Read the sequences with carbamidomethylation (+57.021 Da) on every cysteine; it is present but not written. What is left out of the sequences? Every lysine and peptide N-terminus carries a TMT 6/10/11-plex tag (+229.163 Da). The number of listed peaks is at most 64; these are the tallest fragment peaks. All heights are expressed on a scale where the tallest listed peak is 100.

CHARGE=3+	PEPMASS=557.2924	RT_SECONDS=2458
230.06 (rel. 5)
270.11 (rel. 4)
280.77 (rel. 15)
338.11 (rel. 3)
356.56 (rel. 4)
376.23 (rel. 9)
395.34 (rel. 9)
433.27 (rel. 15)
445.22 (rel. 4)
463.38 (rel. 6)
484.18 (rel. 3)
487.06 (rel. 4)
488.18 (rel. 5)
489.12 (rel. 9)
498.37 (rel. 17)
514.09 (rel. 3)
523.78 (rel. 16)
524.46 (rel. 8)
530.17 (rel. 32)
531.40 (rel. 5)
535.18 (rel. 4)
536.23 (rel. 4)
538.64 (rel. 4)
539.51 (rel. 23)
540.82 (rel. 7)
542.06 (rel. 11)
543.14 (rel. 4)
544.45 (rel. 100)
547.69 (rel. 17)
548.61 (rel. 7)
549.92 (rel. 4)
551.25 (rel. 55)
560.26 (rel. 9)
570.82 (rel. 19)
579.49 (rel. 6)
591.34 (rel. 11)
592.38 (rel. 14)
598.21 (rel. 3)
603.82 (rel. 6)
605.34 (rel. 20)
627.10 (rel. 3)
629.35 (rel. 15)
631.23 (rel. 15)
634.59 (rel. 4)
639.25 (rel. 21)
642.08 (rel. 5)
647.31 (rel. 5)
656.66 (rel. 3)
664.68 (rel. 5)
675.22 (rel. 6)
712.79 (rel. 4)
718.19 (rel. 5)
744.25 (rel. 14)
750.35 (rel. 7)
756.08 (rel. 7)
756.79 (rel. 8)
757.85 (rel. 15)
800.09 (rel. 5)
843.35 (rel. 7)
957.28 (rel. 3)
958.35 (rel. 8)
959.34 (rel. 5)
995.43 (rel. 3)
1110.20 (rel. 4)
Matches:
- NTLCNYDPSK | almost certain
Mass error: +0.4 ppm; Cleavages seen: 4 of 9; Measured neutral mass: 1668.855 Da; Order not shown by the fragments: N1-Y6
Annotation:
y3++	280.77
y1+	376.23
y2+	463.38
b6++	498.37
a3+	530.17
precursor-H2O+++	551.25
y3+	560.26
b6+	995.43

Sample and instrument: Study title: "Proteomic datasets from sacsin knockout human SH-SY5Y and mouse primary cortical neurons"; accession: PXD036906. Organism(s): Mus musculus. The peptides result from digestion with trypsin. Fragmentation type: CID. Expect fragment mass errors of up to 0.5 m/z.